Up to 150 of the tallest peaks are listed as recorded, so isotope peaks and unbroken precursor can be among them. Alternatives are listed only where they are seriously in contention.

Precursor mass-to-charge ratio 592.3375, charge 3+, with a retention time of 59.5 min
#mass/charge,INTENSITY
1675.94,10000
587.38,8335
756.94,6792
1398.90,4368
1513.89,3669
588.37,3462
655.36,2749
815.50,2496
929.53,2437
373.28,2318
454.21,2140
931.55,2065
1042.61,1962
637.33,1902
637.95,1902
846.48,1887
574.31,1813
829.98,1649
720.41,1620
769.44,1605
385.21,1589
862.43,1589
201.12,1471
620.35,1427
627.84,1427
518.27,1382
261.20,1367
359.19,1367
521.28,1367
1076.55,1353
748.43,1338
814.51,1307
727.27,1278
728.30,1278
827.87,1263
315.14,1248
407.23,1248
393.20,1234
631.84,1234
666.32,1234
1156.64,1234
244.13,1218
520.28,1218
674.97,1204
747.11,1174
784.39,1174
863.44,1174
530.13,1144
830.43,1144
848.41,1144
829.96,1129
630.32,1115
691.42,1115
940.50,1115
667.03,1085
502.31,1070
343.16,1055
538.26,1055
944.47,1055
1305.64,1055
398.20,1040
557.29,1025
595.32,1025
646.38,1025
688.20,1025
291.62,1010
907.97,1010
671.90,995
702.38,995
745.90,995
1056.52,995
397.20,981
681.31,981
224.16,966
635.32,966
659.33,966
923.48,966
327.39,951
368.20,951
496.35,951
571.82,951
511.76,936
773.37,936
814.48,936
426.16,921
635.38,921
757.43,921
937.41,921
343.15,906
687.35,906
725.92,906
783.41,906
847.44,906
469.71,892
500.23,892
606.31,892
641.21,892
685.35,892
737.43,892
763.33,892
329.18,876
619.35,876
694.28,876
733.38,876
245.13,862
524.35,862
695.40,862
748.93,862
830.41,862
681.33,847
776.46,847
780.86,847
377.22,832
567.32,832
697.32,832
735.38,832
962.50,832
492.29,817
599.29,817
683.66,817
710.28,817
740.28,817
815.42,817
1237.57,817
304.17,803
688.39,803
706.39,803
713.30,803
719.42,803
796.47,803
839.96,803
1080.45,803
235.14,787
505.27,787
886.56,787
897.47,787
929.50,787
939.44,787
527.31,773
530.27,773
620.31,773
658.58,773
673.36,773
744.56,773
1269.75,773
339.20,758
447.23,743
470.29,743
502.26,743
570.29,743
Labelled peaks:
235.14	a2
245.13	b2-H2O
343.16	internal NID
373.28	y3
520.28	internal YDKL
538.26	b9^2
587.38	y5
619.35	b5
635.38	y11^2
733.38	b6
748.43	y13-NH3^2
748.93	y13-NH3^2+i
756.94	y13^2
757.43	y13^2+i
814.51	y7
829.96	y14-NH3^2
846.48	b7
929.53	y8
944.47	b8-NH3
1042.61	y9
1156.64	y10
1269.75	y11
1675.94	y14
Leading candidate: VYDKLNIDNIVDLLK
Confidence in the match: 99%
Other contenders: n/a
Chemical formula: C81H135N19O25
Theoretical neutral mass: 1773.9877 Da
Mass error: +1.7 ppm
Explained intensity: 26%
Neutral mass: 1773.991 Da

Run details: Organism of origin: Chryseobacterium nematophagum. Experimental condition: material: culture supernatant (secreted proteins); time: overnight culture; extract: TCA precipitation. Proteolysis was carried out with trypsin. Acquisition was done on timsTOF HT.